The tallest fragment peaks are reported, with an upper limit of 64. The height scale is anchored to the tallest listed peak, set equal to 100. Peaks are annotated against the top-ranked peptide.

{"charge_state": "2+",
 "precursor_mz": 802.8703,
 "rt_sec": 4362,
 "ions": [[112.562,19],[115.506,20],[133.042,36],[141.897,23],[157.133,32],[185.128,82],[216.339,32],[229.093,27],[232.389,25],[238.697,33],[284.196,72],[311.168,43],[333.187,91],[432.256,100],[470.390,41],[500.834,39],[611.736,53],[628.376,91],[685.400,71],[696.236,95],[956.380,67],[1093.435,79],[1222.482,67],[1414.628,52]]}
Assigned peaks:
  956.38 y7
  1093.44 y8
  1222.48 y9
  611.74 y9++
  185.13 b2
  284.20 b3
  157.13 a2
  133.04 immonium C(cam)
Candidate: AIVVEHEEFESC[Carbamidomethyl]R, 90%
Modified residues: carbamidomethylation on C12
Precursor error: -2.5 ppm
Matched intensity: 38%
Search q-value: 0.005
From protein: Centriole and centriolar satellite protein OFD1 (OFD1, O75665)
Taxon: Homo sapiens
Residues the ladder does not order: A1-I2, E7-R13

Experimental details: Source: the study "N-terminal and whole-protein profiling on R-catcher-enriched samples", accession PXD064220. The sample material stems from Homo sapiens. Protease used: trypsin. The fragmentation method was HCD, and the measurements were made on Q Exactive.